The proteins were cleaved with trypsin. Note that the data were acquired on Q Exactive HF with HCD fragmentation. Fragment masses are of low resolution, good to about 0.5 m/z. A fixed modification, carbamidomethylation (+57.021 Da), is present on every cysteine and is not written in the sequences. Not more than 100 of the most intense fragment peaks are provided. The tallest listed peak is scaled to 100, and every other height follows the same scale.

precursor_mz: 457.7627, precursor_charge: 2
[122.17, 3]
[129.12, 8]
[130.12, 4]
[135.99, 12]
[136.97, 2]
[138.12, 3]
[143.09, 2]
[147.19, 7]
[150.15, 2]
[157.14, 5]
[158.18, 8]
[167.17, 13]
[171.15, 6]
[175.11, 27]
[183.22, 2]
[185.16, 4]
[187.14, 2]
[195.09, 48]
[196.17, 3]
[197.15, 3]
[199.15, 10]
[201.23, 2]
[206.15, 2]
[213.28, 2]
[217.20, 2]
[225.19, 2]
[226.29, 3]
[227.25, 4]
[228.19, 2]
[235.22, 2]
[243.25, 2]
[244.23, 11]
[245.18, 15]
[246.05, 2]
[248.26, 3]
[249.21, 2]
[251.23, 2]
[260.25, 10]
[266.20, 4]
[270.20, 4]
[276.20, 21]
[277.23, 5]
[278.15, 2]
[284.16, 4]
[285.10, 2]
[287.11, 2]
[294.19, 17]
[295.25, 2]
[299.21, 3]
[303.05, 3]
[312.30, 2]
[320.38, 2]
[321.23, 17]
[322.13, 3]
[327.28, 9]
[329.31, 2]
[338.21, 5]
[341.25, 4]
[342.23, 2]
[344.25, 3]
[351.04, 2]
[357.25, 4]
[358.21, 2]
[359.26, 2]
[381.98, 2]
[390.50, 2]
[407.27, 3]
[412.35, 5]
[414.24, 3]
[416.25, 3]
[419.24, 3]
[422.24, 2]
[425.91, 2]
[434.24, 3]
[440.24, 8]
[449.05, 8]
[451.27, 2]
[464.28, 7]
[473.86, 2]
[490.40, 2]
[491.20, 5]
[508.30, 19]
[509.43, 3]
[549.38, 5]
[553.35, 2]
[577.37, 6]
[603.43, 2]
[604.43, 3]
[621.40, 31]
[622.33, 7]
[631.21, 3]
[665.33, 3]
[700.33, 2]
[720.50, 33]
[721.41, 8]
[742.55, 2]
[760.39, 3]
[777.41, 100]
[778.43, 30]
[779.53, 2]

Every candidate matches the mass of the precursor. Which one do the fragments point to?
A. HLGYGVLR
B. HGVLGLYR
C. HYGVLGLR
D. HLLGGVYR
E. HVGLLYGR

B, i.e. HGVLGLYR. A count of matched b and y ions gives 3 for A, 12 for B, 3 for C, 6 for D and 8 for E.

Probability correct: 99%
Peaks accounted for: imm Y at 135.99 | y_1-H2O at 157.14 | y_1-NH3 at 158.18 | a_2 at 167.17 | y_1 at 175.11 | b_2 at 195.09 | a_3 at 266.20 | b_3-H2O at 276.20 | b_3 at 294.19 | y_2-NH3 at 321.23 | y_2 at 338.21 | b_4 at 407.27 | y_3-NH3 at 434.24 | b_5 at 464.28 | y_4 at 508.30 | y_4 13C at 509.43 | b_6 at 577.37 | y_5 at 621.40 | y_5 13C at 622.33 | y_6 at 720.50 | y_6 13C at 721.41 | y_7 at 777.41 | y_7 13C at 778.43